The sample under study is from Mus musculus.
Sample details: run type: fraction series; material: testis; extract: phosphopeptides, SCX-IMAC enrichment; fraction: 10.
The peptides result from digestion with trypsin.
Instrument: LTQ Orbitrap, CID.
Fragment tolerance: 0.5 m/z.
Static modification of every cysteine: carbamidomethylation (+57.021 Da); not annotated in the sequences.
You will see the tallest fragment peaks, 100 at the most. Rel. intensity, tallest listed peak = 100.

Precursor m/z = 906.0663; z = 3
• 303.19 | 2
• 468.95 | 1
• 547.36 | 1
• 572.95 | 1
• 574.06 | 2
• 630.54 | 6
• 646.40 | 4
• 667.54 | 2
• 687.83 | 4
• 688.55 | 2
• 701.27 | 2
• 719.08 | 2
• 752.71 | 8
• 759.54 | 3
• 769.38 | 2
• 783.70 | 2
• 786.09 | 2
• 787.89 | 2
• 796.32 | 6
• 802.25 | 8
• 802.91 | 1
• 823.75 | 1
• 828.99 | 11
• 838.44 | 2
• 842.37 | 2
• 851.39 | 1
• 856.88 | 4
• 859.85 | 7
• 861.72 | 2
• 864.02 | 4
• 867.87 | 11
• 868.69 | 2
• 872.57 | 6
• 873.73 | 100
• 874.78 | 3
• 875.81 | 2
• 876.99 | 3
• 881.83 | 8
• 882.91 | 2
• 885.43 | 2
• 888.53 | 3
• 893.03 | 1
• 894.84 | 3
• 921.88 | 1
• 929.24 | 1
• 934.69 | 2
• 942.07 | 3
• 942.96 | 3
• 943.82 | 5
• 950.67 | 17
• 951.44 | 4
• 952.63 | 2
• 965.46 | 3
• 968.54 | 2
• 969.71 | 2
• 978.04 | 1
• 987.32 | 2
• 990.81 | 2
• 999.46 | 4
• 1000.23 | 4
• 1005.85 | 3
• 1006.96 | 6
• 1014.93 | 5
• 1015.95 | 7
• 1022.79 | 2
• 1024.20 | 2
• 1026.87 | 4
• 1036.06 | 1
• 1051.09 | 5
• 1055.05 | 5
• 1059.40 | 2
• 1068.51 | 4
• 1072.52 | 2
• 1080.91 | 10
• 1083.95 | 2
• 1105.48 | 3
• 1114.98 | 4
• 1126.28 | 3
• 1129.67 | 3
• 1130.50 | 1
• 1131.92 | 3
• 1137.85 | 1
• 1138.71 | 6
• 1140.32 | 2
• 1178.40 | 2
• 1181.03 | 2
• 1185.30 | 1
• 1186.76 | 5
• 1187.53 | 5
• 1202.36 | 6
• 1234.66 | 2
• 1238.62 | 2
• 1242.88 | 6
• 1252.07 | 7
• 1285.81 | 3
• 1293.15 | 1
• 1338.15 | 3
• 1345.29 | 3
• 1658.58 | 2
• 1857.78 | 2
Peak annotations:
y5	646.40
y6 +I	759.54
y7 +I	872.57
y11++	630.54
y12++ +D	687.83
y13++ +E	752.71
y14++ +V	802.25
y16++ +S(+79.97)D	942.96
y19++ +MEL	1129.67
y22+++ +VED	867.87
b22++	1285.81
y17-H3PO4++	950.67
y18-H3PO4++	1014.93
y18-H2O++	1055.05
y19-H3PO4++	1080.91
y21-H2O+++	828.99
p-H3PO4+++	873.73
Call: DVEDMELS(+79.97)DVEDDGSKIIVEDRK
Certainty: high, 99%
Runners-up: none
Modifications: phosphorylation on S8 | Elemental formula: C108H179N28O49PS | Calculated mass: 2715.1834 Da | Bond coverage: 11 of 22 | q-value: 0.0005 | Organism: Mus musculus | Observed mass: 2715.177 Da | Order not fixed by the main ion series: V2-D4, M5-L7, S8-D9, D13-K16, V19-R22